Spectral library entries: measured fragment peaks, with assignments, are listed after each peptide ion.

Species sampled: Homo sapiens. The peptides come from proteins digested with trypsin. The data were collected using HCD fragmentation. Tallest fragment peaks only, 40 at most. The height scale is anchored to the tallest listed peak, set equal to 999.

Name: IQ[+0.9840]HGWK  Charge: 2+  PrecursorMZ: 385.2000
527.27 / 999 <y4> | 656.32 / 854 <y5> | 390.21 / 725 <y3> | 264.14 / 607 <y4(2+)> | 215.14 / 587 <a2>
356.24 / 501 | 129.10 / 438 <y1-H2O> | 638.30 / 315 | 319.66 / 280 | 243.13 / 256 <b2>
225.04 / 238 | 333.19 / 237 <y2> | 147.11 / 236 <y1> | 195.09 / 235 <int. HG> | 110.07 / 231 <immonium H>
381.16 / 229 <int. HGW> | 130.09 / 222 <y1-NH3> | 683.38 / 207 | 239.09 / 197 | 509.26 / 181 <y4-H2O>
271.15 / 166 | 295.10 / 131 | 399.18 / 129 | 328.66 / 126 <y5(2+)> | 380.19 / 121 <b3>
324.13 / 112 <int. Q[+0.9840]HG> | 267.11 / 107 <int. Q[+0.9840]H> | 595.30 / 99 <a5> | 352.12 / 94 | 363.15 / 84
621.28 / 83 | 464.21 / 82 | 623.29 / 80 <b5> | 299.06 / 79 | 234.10 / 78
306.12 / 77 | 167.06 / 75 | 249.10 / 73 | 510.21 / 73 <int. Q[+0.9840]HGW> | 525.94 / 67
Confidence in the match: fairly high

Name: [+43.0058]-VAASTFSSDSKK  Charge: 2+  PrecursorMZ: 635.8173
214.12 / 999 <b2> | 986.48 / 799 <y9> | 129.10 / 592 <y1-H2O> | 143.08 / 561 <b1> | 899.45 / 433 <y8>
199.18 / 387 | 798.40 / 375 <y7> | 744.81 / 366 | 1057.52 / 336 <y10> | 1128.55 / 334 <y11>
651.33 / 310 <y6> | 175.12 / 306 | 227.18 / 277 | 147.11 / 275 <y1> | 794.35 / 263
285.16 / 262 <b3> | 173.09 / 258 | 726.37 / 249 | 858.87 / 237 | 627.33 / 234
765.36 / 223 | 668.35 / 219 | 130.09 / 213 <y1-NH3> | 628.30 / 209 | 136.08 / 194
173.13 / 130 | 564.30 / 123 <y5> | 286.18 / 121 | 614.31 / 119 | 362.24 / 118 <y3>
902.38 / 111 | 529.26 / 109 <y10(2+)> | 531.29 / 105 | 622.79 / 104 | 187.14 / 104
687.78 / 102 | 572.26 / 101 | 120.08 / 101 <immonium F> | 185.17 / 99 | 416.26 / 97
Confidence in the match: high